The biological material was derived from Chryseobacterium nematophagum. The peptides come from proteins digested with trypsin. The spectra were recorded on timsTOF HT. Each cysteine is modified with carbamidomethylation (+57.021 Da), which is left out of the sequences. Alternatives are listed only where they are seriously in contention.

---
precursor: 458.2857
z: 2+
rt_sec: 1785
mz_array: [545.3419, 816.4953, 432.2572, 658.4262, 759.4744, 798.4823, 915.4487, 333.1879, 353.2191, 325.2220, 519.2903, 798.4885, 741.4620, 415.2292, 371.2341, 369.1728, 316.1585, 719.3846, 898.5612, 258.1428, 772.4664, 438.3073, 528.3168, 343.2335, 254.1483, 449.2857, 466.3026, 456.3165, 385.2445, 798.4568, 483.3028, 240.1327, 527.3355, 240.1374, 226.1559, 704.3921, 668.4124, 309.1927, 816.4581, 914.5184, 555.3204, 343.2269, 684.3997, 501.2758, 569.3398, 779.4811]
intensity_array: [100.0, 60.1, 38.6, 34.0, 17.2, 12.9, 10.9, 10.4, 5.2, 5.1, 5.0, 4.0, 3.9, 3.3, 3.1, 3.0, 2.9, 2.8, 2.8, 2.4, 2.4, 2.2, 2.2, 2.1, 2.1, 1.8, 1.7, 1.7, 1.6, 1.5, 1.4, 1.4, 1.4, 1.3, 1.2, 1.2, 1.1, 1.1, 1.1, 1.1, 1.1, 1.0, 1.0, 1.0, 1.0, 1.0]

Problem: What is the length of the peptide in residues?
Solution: It has 9 residues.

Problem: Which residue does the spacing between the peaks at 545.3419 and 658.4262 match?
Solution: The gap equals 113.0843 and corresponds to leucine or isoleucine (L/I), which has a residue mass of 113.0841.

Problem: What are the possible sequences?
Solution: VGTIIVGTR - firm

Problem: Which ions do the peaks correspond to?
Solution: 240.13: b3-H2O, 258.14: b3, 316.16: y3-NH3, 333.19: y3, 343.23: a4, 353.22: b4-H2O, 371.23: b4, 385.24: int. GTII, 415.23: y4-NH3, 432.26: y4, 466.30: b5-H2O, 527.34: y5-H2O, 528.32: y5-NH3, 545.34: y5, 658.43: y6, 759.47: y7, 798.48: y8-H2O, 816.50: y8

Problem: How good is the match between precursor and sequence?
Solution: Calculated m/z 458.2847 implies an error of +2.1 ppm.

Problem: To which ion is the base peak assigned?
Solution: m/z: 545.3419 | Ion: y5 | Description: the last 5 residues (IVGTR), charge 1+

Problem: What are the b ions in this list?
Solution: b3 and b4.